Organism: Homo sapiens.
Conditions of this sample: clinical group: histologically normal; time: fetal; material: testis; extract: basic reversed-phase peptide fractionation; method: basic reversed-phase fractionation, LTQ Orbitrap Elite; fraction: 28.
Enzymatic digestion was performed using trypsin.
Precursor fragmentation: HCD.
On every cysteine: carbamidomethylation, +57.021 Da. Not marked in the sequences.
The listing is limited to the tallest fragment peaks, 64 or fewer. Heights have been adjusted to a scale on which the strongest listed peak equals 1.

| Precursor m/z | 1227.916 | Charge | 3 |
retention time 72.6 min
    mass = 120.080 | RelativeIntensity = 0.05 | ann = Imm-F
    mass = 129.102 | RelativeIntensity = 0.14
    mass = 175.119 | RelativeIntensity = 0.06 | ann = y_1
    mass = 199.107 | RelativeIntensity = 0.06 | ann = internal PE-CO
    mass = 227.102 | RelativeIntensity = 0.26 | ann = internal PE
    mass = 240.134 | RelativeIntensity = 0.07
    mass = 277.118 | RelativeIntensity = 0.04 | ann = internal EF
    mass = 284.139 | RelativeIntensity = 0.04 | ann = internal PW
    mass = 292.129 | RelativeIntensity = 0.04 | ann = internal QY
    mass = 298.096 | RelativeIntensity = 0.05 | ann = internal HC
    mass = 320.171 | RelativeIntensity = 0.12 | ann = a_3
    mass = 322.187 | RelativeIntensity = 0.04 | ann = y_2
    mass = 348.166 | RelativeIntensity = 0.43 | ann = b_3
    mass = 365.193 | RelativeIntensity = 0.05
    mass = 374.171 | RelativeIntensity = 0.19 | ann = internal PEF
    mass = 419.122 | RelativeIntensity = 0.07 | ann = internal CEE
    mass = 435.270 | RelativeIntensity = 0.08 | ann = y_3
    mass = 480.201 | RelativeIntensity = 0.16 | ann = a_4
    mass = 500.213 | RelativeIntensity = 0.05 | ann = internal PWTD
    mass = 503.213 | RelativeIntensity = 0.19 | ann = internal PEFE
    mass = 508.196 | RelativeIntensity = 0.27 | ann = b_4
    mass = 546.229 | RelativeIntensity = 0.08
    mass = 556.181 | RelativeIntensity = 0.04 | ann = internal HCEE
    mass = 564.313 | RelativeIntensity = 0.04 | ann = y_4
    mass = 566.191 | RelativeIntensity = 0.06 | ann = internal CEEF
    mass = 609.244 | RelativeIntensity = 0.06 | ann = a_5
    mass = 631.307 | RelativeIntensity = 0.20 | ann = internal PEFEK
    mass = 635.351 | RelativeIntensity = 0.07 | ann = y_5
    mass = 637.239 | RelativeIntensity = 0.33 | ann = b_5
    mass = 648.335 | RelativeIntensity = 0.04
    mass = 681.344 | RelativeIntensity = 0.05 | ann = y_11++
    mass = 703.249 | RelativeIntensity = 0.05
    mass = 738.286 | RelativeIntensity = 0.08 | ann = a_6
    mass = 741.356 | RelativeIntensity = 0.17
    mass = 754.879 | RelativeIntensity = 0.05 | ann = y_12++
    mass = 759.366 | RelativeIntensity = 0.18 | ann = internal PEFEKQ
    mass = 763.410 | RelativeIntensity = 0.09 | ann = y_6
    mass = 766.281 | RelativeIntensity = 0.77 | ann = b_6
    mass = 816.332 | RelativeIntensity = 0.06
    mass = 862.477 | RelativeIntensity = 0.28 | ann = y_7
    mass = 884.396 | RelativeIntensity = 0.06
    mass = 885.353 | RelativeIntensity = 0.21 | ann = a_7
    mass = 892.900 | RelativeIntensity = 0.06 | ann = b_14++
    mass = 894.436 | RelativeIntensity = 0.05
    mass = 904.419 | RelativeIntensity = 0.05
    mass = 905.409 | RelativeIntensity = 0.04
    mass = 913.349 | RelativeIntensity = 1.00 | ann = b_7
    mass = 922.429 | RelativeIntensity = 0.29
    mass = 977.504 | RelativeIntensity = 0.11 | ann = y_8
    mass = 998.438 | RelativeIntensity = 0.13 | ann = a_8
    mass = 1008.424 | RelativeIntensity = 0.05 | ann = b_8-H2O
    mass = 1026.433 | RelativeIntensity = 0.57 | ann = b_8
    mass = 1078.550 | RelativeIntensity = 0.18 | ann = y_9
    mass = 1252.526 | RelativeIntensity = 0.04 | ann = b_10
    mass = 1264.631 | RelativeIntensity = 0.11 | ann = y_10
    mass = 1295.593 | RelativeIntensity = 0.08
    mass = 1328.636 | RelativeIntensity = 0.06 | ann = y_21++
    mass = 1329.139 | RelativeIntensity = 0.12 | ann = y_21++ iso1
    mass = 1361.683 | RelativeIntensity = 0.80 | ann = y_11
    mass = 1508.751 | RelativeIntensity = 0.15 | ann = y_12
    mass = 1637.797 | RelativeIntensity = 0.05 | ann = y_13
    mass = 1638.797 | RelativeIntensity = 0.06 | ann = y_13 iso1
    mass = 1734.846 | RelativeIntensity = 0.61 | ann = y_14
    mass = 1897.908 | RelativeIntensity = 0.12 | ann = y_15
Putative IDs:
  (-17.03)-QVHCEEFIPEFEKQYPEFPWTDVQAEIFR	fairly confident, 90%
Formula: C172H237N39O50S; Protein: Tubulin--tyrosine ligase-like protein 12 (TTLL12, Q14166); Protein positions: 525-553; Neutral mass: 3680.726 Da